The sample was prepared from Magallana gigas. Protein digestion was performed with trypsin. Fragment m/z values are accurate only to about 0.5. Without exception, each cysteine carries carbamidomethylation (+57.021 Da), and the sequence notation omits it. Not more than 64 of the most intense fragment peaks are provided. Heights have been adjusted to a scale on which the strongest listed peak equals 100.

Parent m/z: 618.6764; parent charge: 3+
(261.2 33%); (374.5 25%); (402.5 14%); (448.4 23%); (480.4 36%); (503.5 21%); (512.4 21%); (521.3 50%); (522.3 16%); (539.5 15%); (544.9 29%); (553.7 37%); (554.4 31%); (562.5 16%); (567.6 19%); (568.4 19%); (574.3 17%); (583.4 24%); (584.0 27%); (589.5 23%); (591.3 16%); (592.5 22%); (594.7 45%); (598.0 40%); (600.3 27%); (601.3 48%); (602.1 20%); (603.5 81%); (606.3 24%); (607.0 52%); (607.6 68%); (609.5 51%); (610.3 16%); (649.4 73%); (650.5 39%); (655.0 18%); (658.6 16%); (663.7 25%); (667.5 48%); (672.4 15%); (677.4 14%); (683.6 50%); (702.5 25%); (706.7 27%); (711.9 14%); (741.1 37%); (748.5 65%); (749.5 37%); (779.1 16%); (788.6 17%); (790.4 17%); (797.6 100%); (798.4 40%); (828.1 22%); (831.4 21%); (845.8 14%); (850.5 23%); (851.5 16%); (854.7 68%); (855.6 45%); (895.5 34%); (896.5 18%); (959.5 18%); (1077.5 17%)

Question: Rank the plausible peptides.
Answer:
1. KPYLTVEQFVQFLNK - almost certain

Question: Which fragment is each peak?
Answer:
y2: 261.2
y7++: 448.4
b8++: 480.4
y8++: 512.4
y4: 521.3
y4 M+1: 522.3
b9-H2O++: 544.9
b9++: 553.7
b10++: 603.5
y5: 649.4
y5 M+1: 650.5
b11-H2O++: 658.6
b11++: 667.5
b6: 702.5
b12++: 741.1
y6: 748.5
y6 M+1: 749.5
b13-H2O++: 788.6
b13++: 797.6
b7: 831.4
b14++: 854.7
y7: 895.5
y7 M+1: 896.5
b8: 959.5

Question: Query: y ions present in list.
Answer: y2, y4, y5, y6, y7 and y8.

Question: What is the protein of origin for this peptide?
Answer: Phosphoinositide phospholipase C (CGI_10010711, K1PR23), residues 181 to 195.

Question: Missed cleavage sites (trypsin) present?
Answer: Count: 0.

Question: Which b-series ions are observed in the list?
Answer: b6, b7, b8, b9, b10, b11, b12, b13 and b14.